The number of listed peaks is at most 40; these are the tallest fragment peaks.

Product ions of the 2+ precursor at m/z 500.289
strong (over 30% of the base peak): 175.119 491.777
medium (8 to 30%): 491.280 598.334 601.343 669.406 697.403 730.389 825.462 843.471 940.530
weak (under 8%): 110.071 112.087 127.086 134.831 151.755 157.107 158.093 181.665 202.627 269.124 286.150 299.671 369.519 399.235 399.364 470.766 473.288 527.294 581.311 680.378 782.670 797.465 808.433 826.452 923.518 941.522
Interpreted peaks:
m/z 175.119: y1 +R
m/z 473.288: y4 +AVQ
m/z 601.343: y5 +Q
m/z 730.389: y6 +E
m/z 843.471: y7 +L
m/z 399.235: b3 +RLE
m/z 527.294: b4 +Q
m/z 598.334: b5 +A
m/z 299.671: b5^2
m/z 697.403: b6 +V
m/z 825.462: b7 +Q
m/z 157.107: y1-H2O
m/z 158.093: y1-NH3
m/z 286.150: y2-NH3
m/z 826.452: y7-NH3
m/z 581.311: b5-NH3
m/z 680.378: b6-NH3
m/z 808.433: b7-NH3
m/z 669.406: a6
m/z 797.465: a7
m/z 491.280: precursor-H2O^2
m/z 491.777: precursor-NH3^2
m/z 112.087: imm. R-NH3
Interpretation: RLEQAVQR
Confidence: high, 99%
PTMs: none
Chemical formula: C41H74N16O13
Calculated monoisotopic mass: 998.5621 Da
Backbone bonds with an ion: 7 of 7
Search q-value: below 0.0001
Source protein: Conserved protein (CPSA-related protein) (Rv3267, P96872)
Protein's organism: Mycobacterium tuberculosis
Neutral mass: 998.563 Da

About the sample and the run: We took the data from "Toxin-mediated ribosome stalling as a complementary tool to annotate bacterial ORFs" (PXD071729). The sample material stems from Mycobacterium tuberculosis H37Rv. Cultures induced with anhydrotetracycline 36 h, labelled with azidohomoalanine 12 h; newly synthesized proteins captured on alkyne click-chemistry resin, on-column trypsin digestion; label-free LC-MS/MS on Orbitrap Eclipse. Proteins were proteolysed with trypsin. Tandem mass spectra were obtained on Orbitrap Eclipse.